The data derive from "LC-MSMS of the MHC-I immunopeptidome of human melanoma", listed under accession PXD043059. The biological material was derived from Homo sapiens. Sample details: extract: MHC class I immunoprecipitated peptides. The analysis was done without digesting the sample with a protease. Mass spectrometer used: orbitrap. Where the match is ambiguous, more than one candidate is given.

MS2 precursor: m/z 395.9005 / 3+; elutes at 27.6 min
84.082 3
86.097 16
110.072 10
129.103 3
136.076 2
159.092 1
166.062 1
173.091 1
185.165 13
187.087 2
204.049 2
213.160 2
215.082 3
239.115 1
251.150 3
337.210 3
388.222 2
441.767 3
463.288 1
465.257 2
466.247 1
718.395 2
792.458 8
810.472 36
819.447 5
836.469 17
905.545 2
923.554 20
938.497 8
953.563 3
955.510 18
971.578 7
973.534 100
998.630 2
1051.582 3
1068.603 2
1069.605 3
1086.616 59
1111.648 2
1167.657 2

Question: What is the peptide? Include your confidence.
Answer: VLHTLRQRY
Estimated confidence: strong, 95%
Other candidates: n/a

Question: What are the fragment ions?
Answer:
* 86.097 = immonium L/I
* 110.072 = immonium H
* 136.076 = immonium Y
* 185.165 = a2
* 213.160 = b2
* 239.115 = int HT
* 251.150 = int LH
* 466.247 = y3
* 718.395 = y5-NH3
* 819.447 = y6-NH3
* 836.469 = y6
* 973.534 = y7
* 1068.603 = y8-H2O
* 1086.616 = y8

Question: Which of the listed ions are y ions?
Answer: y3, y6, y7 and y8.

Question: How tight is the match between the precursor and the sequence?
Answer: Error in ppm: +1.6 (calculated m/z 395.8999).

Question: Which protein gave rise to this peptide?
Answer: Unconventional myosin-XVIIIa (MYO18A, Q92614), residues 421 to 429.